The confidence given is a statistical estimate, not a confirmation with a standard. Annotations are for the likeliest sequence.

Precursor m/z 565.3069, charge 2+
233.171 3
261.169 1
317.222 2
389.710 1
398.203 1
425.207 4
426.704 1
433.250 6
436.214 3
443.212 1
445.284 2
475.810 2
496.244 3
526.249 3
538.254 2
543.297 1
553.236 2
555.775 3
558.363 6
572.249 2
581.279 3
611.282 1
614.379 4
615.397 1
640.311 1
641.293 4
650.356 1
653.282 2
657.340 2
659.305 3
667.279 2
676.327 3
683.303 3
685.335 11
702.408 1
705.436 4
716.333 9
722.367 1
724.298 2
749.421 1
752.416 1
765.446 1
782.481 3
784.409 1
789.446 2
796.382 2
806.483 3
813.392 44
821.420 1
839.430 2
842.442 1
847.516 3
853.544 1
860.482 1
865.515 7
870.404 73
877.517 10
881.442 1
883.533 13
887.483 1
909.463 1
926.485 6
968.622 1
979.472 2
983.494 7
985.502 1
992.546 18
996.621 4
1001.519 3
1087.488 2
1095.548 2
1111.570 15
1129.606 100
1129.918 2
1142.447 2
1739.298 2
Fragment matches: 317.222: y_3 | 433.250: internal ATFL | 445.284: y_4 | 558.363: y_5 | 572.249: b_5 | 657.340: a_6 | 685.335: b_6 | 705.436: y_6 | 789.446: y_7-NH3 | 806.483: y_7 | 813.392: b_7 | 860.482: y_8-NH3 | 877.517: y_8 | 909.463: b_8-NH3 | 926.485: b_8 | 983.494: b_9 | 992.546: y_9 | 1129.606: p
Peptide: HDATFLQLGK
Estimated confidence: 0.99
Mods: none
Intensity explained: 50%
Cleavages seen: 9 of 9
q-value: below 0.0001
Neutral mass: 1128.599 Da

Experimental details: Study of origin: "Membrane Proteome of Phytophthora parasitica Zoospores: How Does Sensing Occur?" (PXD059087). Organism of origin: Phytophthora nicotianae. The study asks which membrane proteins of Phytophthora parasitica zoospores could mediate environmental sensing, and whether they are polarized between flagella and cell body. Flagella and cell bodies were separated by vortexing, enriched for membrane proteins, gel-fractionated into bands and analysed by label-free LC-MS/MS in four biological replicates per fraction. Experimental condition: material: zoospore flagella membrane fraction; time: zoospore stage; medium: V8 liquid medium, then 2% water agar for 7 days, zoospores released in water; extract: membrane-enriched (Mem-PER), SDS-PAGE gel band in-gel tryptic digest. Digest: trypsin. Instrument used: timsTOF Pro.